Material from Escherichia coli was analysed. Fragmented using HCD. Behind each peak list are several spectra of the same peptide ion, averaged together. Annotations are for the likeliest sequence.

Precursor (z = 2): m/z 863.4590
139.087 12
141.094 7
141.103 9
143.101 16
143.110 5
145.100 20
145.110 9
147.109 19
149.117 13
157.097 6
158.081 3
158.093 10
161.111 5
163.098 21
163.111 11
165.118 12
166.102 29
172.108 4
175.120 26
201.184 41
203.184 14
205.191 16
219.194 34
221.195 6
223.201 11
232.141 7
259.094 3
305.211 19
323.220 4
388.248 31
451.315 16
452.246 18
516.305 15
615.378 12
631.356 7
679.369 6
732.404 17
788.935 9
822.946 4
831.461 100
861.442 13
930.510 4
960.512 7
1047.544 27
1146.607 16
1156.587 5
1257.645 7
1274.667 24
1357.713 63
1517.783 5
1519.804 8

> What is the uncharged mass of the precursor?
It is 1724.903 Da, since (m/z − 1.00728) × 2 gives that value.

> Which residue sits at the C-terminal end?
Arginine [R].

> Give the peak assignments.
175.120 = y1 +R | 232.141 = y2 +G | 631.356 = y6 | 732.404 = y7 +T | 861.442 = y8 +E | 960.512 = y9 +V | 1047.544 = y10 +S | 1146.607 = y11 +V | 1274.667 = y12 +Q | 452.246 = b1 +(itraq8)-M(ox) | 679.369 = b3 +QV | 158.093 = y1-NH3 | 1257.645 = y12-NH3 | 516.305 = b2-CH4SO | 615.378 = b3-CH4SO | 930.510 = b6-CH4SO | 831.461 = parent-CH4SO++ | 305.211 = tag ion

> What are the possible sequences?
(itraq8)-M(ox)QVSVETTQGLGR
Assignment confidence: 99%

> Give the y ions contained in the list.
y1, y2, y6, y7, y8, y9, y10, y11 and y12.

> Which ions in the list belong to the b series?
b1 and b3.